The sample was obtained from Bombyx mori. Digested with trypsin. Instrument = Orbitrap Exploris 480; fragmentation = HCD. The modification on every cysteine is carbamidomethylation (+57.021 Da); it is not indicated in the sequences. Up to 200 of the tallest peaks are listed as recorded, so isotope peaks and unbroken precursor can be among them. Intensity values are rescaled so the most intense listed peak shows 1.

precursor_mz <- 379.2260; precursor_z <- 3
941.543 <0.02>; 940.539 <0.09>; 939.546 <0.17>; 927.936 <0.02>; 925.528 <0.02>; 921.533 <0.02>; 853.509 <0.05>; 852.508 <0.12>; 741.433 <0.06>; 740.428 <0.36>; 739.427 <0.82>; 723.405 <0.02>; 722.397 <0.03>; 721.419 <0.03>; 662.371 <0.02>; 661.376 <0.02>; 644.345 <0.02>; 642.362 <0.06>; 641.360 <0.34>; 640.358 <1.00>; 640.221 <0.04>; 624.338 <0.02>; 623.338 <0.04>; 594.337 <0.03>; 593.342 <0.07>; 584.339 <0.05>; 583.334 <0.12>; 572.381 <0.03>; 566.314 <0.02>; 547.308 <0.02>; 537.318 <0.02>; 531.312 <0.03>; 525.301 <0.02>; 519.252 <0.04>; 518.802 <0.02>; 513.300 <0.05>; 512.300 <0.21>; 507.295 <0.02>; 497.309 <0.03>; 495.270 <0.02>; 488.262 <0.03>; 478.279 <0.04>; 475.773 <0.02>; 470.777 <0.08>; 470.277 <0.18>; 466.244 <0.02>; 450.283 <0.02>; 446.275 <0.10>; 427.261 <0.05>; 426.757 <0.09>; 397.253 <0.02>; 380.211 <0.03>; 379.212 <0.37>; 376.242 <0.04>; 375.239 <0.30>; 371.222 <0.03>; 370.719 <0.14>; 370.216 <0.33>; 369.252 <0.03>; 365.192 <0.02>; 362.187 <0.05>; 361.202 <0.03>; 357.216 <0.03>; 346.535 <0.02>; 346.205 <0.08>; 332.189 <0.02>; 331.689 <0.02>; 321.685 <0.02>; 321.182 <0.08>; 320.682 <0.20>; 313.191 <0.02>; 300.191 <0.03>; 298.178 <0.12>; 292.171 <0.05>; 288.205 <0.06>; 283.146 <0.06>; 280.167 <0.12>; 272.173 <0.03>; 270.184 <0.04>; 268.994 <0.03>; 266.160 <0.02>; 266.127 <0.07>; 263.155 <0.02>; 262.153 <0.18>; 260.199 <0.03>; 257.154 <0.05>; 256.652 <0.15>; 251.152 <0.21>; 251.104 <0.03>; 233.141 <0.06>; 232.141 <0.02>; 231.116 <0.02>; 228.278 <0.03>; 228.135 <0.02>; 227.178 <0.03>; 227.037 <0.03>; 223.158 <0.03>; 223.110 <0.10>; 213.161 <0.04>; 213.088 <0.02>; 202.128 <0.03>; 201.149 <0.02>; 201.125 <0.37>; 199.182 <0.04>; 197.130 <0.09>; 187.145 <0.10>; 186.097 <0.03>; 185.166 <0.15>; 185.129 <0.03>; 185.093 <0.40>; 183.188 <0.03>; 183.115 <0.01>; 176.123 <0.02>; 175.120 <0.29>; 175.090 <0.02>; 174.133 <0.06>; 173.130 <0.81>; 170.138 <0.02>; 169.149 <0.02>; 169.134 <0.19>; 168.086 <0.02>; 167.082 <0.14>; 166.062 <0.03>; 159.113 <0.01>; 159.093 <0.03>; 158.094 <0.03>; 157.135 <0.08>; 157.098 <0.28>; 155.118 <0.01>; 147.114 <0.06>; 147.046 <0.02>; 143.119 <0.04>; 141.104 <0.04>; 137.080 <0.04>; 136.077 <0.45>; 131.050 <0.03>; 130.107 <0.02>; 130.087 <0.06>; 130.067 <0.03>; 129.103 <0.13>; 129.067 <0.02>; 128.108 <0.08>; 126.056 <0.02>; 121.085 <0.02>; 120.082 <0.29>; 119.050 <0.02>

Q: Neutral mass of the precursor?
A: (m/z − 1.00728) × 3 = 1134.656 Da.

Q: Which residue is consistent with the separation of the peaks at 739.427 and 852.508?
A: That is a gap of 113.081, so it matches leucine or isoleucine (L/I) (residue mass 113.084).

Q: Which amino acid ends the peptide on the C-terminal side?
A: R = arginine.

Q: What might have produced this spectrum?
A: VPSIVGAHLSR [0.99]

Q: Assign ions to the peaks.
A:
640.358 → y6
739.427 → y7
173.130 → internal-SI-CO
185.093 → internal-PS
379.212 → internal-GAHL
201.125 → internal-SI
740.428 → y7 13C
641.360 → y6 13C
370.216 → y7(2+)
375.239 → y3
175.120 → y1
157.098 → internal-VG
251.152 → internal-HL
512.300 → y4
320.682 → y6(2+)
169.134 → a2
262.153 → y2
470.277 → y9(2+)
939.546 → y9
185.166 → internal-IV-CO
256.652 → y4(2+)
370.719 → y7(2+) 13C
167.082 → internal-PS-H2O
129.103 → internal-VG-CO
280.167 → internal-PSI-H2O
852.508 → y8
583.334 → y5
298.178 → internal-PSI
426.757 → y8(2+)
197.130 → b2
346.205 → y10(3+)
470.777 → y9(2+) 13C
321.182 → y6(2+) 13C
266.127 → internal-GAH
174.133 → internal-SI-CO 13C
741.433 → y7 13C2
642.362 → y6 13C2
513.300 → y4 13C
584.339 → y5 13C
292.171 → y5(2+)
853.509 → y8 13C
427.261 → y8(2+) 13C
257.154 → y4(2+) 13C
213.161 → internal-IV
270.184 → internal-IVG
623.338 → y6-NH3
376.242 → y3 13C
371.222 → y7(2+) 13C2
158.094 → y1-NH3
223.158 → internal-HL-CO
202.128 → internal-SI 13C
722.397 → y7-NH3
186.097 → internal-PS 13C
300.191 → internal-SIV
721.419 → y7-H2O
357.216 → internal-SIVG
518.802 → y10(2+)
228.135 → internal-VGA
495.270 → y4-NH3
129.067 → internal-GA
321.685 → y6(2+) 13C2
176.123 → y1 13C
921.533 → y9-H2O
170.138 → a2 13C
723.405 → y7-NH3 13C
168.086 → internal-PS-H2O 13C
624.338 → y6-NH3 13C
130.107 → internal-VG-CO 13C
566.314 → y5-NH3
263.155 → y2 13C
183.115 → internal-SI-H2O